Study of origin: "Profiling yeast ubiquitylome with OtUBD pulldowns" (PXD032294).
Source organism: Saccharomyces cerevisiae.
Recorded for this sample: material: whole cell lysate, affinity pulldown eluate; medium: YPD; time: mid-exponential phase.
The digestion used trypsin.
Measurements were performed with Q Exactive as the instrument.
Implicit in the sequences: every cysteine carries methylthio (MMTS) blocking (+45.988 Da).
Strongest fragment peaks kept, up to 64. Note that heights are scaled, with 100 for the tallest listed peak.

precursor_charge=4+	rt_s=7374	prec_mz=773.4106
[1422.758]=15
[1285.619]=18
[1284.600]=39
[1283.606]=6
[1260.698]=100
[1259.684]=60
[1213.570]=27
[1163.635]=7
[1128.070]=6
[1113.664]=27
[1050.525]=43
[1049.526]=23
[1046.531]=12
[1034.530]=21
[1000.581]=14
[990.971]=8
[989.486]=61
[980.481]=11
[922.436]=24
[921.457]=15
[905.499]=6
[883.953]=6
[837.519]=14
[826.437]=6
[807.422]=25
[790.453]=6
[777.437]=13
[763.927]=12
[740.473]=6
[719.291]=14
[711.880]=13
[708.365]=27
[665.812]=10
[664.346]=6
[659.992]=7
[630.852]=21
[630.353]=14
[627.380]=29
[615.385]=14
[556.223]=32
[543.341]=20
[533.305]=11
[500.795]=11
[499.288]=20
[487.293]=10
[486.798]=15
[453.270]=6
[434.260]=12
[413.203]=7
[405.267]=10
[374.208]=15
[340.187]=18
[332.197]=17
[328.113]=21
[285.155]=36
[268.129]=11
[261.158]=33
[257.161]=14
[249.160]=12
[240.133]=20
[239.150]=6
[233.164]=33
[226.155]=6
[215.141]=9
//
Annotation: b2-H2O 239.150, b2-NH3 240.133, b2 257.161, internal PDD 328.113, internal PIY 374.208, y4 434.260, internal PIYL 487.293, b4 499.288, b8 2+ 500.795, internal PDDLD 556.223, b5 627.380, y11 2+ 630.353, y11 2+ M+1 630.852, y17 3+ 659.992, y6 664.346, y12 2+ 711.880, internal PDDLDY 719.291, y7 777.437, b14-NH3 2+ 826.437, b7 837.519, y8 905.499, y17-H2O 2+ 980.481, y17 2+ 989.486, b8 1000.581, y9 1034.530, b9 1113.664, y11 1259.684, y12 1422.758
Peptide: KQELKPIYLPDDLDYPKEQLTESSIK [99%]
Modified residues: none
Chemical formula: C140H224N32O46
Calculated monoisotopic mass: 3089.6172 Da
Precursor error: -1.3 ppm
Share of listed intensity explained: 43%
Bonds covered: 13 of 25
Source protein: DNA polymerase alpha catalytic subunit A (POL1, P13382)
Position in protein: 1403-1428
Protein's organism: Saccharomyces cerevisiae